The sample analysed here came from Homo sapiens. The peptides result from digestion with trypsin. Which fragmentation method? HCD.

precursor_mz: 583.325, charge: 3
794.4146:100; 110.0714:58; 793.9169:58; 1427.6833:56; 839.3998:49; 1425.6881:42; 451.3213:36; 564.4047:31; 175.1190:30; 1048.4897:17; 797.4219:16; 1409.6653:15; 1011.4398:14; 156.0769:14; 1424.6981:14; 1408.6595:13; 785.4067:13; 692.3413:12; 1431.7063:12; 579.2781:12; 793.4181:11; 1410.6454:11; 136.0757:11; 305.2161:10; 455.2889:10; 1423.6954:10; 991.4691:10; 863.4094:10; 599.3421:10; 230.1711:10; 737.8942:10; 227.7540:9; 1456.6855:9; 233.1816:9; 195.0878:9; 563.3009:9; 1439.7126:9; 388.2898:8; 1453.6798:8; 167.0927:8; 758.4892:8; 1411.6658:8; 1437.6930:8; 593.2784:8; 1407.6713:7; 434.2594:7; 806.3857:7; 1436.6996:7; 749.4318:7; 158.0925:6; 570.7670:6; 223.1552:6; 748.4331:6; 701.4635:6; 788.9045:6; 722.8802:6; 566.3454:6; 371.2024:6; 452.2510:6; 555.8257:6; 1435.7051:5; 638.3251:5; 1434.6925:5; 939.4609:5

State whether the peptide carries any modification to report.
Yes. The peptide carries the following: a TMTpro tag on the N-terminus and a TMTpro tag on K1.

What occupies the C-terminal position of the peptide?
Arginine, R.

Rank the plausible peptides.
{"(tmtpro)-K(tmtpro)GDSNSYNVR": "very strong, 99%"}

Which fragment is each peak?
{"y1": 175.1190, "y5": 638.3251, "y7": 839.3998, "y9": 1011.4398, "b3 2+": 455.2889, "b5 2+": 555.8257, "b6 2+": 599.3421, "b8 2+": 737.8942, "y1-NH3": 158.0925, "y3-NH3": 371.2024, "immonium Y": 136.0757, "tag ion": 305.2161}

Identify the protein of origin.
Ephrin type-A receptor 2 (EPHA2, P29317), residues 476 to 485.